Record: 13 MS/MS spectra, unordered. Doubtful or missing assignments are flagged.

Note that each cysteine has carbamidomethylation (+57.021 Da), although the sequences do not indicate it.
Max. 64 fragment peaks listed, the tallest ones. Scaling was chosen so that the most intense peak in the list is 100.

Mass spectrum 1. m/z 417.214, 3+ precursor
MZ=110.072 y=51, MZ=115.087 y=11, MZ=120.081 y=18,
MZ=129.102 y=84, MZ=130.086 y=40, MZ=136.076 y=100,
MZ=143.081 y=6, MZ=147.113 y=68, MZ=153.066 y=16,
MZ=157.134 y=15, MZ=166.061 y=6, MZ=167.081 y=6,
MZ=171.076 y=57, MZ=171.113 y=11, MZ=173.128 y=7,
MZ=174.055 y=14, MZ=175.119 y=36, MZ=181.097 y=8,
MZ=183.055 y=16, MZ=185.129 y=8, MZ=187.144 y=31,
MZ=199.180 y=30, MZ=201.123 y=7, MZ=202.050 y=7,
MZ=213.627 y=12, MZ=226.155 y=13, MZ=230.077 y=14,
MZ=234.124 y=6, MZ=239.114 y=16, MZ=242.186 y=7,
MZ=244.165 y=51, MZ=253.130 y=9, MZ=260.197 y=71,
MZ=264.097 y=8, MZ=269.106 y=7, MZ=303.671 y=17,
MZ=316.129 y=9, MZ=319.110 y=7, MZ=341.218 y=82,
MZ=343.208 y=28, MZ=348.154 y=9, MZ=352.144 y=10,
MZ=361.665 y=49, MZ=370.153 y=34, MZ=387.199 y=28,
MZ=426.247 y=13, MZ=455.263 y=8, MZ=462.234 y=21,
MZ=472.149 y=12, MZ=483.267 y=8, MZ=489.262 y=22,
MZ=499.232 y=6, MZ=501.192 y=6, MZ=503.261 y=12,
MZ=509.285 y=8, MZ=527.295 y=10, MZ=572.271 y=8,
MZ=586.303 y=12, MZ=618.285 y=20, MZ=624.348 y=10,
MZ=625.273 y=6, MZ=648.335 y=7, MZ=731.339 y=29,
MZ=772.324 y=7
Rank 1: no reliable match

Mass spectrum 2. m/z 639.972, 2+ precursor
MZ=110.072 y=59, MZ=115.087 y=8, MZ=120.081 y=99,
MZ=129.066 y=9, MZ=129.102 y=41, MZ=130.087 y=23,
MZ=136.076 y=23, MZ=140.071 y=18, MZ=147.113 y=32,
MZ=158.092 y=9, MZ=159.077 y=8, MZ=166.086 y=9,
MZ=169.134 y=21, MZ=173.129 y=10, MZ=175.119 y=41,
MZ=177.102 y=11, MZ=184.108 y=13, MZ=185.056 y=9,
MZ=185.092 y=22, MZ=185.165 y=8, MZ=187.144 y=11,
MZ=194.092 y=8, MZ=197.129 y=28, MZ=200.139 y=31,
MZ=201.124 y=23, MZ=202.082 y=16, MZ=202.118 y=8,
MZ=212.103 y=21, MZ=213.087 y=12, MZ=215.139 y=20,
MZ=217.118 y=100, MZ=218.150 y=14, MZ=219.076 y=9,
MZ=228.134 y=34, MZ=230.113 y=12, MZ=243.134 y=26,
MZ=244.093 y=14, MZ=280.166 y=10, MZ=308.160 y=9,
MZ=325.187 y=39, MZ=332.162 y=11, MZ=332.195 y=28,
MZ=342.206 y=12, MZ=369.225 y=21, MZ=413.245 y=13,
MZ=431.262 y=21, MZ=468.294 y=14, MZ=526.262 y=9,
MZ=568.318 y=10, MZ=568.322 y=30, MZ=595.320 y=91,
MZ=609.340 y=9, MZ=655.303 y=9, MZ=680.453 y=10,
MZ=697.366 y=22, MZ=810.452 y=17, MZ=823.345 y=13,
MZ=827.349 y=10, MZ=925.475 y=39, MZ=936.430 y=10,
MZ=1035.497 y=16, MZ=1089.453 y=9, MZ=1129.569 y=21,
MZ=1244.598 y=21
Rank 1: no peptide assigned

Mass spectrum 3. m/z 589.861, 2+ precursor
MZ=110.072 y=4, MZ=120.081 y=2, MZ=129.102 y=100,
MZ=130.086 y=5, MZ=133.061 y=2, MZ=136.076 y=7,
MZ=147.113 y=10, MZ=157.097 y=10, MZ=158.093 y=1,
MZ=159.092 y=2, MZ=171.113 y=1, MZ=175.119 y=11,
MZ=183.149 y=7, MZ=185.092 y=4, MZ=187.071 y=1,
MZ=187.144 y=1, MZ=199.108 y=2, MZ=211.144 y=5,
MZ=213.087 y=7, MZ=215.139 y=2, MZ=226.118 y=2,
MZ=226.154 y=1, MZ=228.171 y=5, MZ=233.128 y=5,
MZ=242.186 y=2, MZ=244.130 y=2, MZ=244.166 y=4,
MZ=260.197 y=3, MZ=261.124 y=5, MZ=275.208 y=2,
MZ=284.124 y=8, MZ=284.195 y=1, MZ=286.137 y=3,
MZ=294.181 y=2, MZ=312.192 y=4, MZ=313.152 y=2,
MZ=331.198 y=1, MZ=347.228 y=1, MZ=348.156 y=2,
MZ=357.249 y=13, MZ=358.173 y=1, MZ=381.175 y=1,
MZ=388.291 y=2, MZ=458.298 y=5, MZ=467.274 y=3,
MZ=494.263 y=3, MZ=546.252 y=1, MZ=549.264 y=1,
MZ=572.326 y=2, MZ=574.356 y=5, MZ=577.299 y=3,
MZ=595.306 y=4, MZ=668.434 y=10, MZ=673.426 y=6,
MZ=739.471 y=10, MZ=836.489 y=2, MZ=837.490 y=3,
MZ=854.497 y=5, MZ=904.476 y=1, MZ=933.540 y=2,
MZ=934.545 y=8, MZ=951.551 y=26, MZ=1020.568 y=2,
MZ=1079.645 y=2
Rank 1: VKPDAPITPLK
Reliability: 99%
Modifications: none
Annotation: y1-H2O at 129.102; y9 at 951.551; y3 at 357.249; y7 at 739.471; y1 at 147.113; y6 at 668.434; internal PDA at 284.124; y4 at 458.298; y1-NH3 at 130.086; y8 at 854.497; b2 at 228.171; b2-NH3 at 211.144; internal PDAPIT at 595.306; internal PIT at 312.192; y2 at 260.197; y9-H2O^2 at 467.274; b5-NH3 at 494.263; y8-H2O at 836.489; y2-H2O at 242.186; y9-H2O at 933.540; internal PIT-H2O at 294.181; y10 at 1079.645; internal PDAP at 381.175

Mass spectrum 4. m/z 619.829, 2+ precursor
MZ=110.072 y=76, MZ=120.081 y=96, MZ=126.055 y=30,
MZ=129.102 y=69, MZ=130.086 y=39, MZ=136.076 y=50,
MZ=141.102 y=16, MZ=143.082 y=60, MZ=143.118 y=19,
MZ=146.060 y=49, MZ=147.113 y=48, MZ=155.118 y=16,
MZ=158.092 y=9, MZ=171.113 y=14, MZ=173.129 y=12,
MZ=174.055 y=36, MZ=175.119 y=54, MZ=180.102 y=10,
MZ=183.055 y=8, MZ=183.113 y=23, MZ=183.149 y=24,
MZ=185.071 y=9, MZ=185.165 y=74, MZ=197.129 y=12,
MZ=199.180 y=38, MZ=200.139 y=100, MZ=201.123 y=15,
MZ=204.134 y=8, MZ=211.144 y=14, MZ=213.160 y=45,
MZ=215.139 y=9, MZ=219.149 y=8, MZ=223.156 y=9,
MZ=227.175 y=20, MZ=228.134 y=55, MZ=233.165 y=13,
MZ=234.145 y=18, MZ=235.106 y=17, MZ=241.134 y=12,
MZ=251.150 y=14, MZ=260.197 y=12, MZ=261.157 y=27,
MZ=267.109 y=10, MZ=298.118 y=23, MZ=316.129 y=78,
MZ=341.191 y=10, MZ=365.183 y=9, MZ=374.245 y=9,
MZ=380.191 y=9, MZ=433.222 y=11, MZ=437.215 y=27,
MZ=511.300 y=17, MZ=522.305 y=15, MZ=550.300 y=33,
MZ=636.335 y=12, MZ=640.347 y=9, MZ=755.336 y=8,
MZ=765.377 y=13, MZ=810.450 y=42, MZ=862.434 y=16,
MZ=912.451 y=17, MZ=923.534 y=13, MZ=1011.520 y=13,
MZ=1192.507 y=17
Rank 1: unassigned

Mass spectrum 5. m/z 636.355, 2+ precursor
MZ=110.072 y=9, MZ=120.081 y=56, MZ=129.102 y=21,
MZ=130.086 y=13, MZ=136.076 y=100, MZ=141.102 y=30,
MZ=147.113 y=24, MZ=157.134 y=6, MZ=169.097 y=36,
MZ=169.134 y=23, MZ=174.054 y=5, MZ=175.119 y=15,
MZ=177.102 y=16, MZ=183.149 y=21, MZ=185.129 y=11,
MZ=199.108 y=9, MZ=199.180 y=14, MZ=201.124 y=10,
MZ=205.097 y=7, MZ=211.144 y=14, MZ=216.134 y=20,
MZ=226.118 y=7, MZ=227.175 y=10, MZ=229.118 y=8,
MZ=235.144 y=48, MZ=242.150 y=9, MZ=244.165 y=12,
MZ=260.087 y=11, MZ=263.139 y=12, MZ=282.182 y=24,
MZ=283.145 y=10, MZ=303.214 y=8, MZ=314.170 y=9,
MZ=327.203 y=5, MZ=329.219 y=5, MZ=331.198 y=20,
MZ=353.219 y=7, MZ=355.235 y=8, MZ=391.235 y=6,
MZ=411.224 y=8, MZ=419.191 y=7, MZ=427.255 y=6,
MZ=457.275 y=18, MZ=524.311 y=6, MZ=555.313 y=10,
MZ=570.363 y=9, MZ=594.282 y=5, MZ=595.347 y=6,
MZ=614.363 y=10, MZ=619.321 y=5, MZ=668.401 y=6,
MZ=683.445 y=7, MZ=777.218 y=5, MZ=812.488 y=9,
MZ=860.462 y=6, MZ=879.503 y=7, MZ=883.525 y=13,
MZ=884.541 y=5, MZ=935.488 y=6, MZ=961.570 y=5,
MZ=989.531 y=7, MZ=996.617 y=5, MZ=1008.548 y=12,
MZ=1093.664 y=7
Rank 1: no peptide assigned

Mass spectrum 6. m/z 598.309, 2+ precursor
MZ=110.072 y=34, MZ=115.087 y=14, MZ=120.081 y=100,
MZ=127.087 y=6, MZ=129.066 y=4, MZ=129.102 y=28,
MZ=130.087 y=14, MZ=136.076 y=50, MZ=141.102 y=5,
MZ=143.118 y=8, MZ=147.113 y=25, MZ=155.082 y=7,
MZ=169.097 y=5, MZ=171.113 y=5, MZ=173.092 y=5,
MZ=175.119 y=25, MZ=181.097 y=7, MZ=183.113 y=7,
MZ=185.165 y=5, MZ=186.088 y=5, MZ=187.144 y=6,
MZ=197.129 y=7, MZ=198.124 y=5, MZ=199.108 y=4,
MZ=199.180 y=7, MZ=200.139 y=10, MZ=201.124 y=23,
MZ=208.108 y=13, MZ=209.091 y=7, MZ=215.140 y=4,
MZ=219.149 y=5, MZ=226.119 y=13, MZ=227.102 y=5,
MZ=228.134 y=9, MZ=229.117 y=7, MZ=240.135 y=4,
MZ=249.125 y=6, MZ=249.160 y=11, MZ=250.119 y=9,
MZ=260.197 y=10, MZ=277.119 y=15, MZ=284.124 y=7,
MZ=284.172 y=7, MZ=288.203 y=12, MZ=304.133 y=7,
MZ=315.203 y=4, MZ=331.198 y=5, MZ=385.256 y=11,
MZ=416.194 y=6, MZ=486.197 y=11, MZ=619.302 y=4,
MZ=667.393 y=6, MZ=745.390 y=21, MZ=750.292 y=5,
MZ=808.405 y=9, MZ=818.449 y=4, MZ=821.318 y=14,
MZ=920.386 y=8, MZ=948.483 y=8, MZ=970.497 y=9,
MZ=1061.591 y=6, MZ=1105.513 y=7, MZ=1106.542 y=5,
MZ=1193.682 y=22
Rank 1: QPPQPSWDIK
Reliability: 85%
Modifications: none
Source protein: Homeotic protein distal-less isoform X1 (LOC118279840, A0A9R0ESG4)
Annotation: y1-H2O at 129.102; y1 at 147.113; y6 at 745.390; y1-NH3 at 130.087; b2 at 226.119; b2-H2O at 208.108; y2 at 260.197; y8 at 970.497; b2-NH3 at 209.091; a2 at 198.124

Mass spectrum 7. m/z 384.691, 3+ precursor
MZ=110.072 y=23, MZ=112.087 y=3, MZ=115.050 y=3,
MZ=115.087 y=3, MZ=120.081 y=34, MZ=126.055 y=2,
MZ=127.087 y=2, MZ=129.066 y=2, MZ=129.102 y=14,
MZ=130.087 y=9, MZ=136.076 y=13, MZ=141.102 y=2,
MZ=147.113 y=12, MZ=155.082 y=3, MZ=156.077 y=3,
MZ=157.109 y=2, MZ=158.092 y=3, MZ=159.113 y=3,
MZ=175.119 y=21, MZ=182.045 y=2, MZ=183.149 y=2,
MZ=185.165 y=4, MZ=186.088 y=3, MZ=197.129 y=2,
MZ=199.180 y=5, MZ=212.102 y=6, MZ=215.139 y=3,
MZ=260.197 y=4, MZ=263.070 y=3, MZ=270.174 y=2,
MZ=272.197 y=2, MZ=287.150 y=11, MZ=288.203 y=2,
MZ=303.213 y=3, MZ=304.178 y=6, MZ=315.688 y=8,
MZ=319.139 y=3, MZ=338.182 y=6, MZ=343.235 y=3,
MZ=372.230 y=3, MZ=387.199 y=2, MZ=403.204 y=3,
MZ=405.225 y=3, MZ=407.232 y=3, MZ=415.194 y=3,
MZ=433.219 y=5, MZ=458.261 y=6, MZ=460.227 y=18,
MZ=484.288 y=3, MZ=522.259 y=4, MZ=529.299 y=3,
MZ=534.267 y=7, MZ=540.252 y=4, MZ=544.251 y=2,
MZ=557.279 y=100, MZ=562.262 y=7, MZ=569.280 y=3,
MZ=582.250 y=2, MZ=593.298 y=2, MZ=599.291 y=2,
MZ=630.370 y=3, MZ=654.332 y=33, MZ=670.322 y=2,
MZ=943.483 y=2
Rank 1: unassigned

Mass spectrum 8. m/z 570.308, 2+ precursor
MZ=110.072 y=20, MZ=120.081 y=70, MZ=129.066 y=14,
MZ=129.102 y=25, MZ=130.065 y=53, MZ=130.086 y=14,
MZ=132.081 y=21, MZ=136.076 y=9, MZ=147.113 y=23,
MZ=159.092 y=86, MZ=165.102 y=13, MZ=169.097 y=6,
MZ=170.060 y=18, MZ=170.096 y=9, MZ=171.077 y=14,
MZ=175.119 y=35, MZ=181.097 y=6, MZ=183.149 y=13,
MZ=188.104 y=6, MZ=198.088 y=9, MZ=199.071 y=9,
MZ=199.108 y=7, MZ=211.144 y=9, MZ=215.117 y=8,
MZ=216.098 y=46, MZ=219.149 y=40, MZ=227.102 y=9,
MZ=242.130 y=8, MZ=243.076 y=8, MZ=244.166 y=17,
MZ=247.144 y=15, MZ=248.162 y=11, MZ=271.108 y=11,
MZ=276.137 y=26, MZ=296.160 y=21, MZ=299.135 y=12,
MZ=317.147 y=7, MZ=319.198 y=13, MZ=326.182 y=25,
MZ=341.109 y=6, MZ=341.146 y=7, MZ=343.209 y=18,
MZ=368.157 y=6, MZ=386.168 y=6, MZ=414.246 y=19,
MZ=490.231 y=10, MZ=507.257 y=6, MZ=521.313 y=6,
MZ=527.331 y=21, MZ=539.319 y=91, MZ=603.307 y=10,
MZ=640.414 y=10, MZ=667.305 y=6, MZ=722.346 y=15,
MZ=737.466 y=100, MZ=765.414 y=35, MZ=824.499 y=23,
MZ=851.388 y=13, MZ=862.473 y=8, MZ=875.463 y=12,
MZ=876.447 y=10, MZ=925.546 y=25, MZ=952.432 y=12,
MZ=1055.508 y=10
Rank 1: VFQPEPPTPK
Reliability: 90%
Modifications: none
Annotation: y5 at 539.319; imm(F) at 120.081; a2 at 219.149; y7 at 765.414; y1-H2O at 129.102; y1 at 147.113; internal PPT at 296.160; y2 at 244.166; b2 at 247.144; y1-NH3 at 130.086; y8-H2O at 875.463; y8-NH3 at 876.447; y5-H2O at 521.313

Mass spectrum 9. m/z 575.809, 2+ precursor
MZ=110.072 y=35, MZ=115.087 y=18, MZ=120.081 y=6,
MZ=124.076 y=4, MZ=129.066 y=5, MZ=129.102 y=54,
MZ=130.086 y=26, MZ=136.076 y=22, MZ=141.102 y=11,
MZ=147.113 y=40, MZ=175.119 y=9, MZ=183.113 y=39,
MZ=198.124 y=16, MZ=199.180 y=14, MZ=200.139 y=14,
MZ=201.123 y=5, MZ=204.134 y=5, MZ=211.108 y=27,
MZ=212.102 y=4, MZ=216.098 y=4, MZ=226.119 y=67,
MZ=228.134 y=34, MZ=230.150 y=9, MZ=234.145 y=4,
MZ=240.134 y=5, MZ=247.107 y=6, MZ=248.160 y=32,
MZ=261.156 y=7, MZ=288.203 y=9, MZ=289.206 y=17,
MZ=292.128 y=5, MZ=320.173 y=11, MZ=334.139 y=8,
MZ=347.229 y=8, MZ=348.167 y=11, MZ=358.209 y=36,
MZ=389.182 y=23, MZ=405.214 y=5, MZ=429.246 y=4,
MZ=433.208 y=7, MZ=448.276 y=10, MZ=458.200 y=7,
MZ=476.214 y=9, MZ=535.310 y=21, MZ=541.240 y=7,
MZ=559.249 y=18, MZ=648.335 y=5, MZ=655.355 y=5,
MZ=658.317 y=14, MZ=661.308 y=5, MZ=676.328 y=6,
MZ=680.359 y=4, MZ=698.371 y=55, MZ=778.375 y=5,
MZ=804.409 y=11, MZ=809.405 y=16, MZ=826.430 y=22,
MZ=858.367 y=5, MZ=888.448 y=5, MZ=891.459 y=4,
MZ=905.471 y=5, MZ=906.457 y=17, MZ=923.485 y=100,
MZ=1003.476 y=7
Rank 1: none found

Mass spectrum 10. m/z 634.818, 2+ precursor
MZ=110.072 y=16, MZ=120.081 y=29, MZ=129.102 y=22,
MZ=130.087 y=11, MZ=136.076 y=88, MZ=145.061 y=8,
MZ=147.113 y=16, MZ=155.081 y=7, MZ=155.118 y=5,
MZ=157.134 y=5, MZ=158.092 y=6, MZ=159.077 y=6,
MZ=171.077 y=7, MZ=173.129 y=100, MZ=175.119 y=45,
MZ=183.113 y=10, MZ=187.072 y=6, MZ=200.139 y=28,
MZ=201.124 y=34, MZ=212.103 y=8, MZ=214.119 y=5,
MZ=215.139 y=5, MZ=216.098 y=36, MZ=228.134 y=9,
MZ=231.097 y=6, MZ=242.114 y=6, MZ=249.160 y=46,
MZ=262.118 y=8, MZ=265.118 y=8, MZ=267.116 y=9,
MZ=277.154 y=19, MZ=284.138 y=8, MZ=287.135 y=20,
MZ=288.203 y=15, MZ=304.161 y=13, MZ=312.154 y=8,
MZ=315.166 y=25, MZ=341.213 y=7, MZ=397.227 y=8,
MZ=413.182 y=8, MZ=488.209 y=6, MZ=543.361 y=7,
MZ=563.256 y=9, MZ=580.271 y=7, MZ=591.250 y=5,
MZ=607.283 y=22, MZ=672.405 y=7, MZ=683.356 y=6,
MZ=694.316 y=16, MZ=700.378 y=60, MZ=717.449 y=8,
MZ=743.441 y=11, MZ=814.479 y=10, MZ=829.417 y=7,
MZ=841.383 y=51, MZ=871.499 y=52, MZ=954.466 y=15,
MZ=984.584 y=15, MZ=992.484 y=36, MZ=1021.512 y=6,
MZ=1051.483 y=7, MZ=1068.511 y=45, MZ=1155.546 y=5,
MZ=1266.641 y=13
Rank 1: TVNIFNFEER
Reliability: 99%
Modifications: none
Annotation: a2 at 173.129; y6 at 841.383; y1 at 175.119; y8 at 1068.511; b2 at 201.124; imm(F) at 120.081; b3 at 315.166; y2-NH3 at 287.135; y5 at 694.316; y7 at 954.466; y2 at 304.161; b2-H2O at 183.113; y8-NH3 at 1051.483; y4 at 580.271; y1-NH3 at 158.092

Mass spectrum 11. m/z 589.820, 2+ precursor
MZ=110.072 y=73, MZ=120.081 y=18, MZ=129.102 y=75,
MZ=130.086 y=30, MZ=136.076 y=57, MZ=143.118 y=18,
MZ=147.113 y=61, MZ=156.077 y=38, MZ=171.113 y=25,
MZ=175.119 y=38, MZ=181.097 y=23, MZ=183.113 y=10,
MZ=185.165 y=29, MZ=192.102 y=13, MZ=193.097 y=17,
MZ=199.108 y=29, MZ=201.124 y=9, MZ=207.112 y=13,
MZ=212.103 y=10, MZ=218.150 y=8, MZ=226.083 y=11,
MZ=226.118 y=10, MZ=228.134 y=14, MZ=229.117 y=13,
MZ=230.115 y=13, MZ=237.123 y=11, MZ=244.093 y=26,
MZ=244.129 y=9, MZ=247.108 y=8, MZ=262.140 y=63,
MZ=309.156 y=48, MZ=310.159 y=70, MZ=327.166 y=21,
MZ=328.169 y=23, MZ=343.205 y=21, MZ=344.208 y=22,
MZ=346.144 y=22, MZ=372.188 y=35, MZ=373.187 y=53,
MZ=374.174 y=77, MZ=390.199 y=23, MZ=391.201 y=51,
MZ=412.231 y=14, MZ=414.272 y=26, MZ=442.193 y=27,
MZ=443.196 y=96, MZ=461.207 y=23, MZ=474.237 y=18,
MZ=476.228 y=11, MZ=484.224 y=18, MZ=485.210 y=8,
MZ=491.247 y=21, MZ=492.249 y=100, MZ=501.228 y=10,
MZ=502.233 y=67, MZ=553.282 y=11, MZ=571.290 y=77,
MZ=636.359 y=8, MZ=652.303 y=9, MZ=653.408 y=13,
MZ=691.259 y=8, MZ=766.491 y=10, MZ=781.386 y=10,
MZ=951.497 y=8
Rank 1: unknown

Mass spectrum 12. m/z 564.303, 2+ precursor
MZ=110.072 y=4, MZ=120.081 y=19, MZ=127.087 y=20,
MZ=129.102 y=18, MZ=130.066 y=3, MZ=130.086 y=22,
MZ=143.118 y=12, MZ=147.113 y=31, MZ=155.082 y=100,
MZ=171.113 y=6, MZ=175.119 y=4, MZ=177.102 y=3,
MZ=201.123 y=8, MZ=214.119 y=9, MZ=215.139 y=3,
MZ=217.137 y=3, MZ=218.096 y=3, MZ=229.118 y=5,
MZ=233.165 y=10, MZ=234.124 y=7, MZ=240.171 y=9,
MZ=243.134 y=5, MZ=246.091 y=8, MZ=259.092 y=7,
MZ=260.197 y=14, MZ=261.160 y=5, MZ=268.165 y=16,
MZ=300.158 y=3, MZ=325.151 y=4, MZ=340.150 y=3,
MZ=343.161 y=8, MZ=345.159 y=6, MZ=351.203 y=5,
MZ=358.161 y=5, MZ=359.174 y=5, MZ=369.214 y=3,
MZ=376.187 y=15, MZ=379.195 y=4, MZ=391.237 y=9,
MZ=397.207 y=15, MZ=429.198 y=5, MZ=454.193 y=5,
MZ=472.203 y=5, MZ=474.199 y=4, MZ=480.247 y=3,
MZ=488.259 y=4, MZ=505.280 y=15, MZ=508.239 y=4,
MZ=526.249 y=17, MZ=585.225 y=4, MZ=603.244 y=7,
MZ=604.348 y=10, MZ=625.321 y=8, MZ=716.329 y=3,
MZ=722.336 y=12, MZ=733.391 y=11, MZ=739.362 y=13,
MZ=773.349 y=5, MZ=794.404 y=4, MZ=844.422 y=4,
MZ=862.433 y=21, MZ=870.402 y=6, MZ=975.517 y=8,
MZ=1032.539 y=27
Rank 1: not identified

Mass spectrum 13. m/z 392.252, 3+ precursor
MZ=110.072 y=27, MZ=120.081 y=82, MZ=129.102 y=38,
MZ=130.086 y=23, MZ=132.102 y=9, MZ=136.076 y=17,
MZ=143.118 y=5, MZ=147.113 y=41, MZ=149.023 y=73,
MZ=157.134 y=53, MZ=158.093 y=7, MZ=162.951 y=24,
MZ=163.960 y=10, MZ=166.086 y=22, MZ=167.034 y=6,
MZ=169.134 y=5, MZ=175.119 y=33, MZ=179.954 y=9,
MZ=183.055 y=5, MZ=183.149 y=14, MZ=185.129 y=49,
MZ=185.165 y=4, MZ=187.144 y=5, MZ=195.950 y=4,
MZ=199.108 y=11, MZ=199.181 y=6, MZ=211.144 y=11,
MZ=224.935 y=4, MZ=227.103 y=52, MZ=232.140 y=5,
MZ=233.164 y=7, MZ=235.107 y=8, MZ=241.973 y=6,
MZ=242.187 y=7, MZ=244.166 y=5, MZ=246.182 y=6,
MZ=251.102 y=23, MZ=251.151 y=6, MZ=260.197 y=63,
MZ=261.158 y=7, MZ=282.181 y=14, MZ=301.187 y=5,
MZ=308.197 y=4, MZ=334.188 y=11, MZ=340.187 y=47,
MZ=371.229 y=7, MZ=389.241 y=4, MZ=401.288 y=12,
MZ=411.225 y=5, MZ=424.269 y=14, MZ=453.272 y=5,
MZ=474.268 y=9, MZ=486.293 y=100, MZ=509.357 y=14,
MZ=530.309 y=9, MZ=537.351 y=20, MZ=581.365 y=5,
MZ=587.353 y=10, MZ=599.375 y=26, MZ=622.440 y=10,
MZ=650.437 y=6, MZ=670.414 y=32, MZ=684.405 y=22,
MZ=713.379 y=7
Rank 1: no peptide assigned

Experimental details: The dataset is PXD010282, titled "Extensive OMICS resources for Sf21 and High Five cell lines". Species listed for the study: Spodoptera frugiperda and Trichoplusia ni. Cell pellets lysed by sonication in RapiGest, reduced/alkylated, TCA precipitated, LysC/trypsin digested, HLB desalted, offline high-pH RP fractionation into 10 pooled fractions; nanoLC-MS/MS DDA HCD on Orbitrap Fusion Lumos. Protease: trypsin. The software merged each recognised isotope cluster into one peak at charge 1.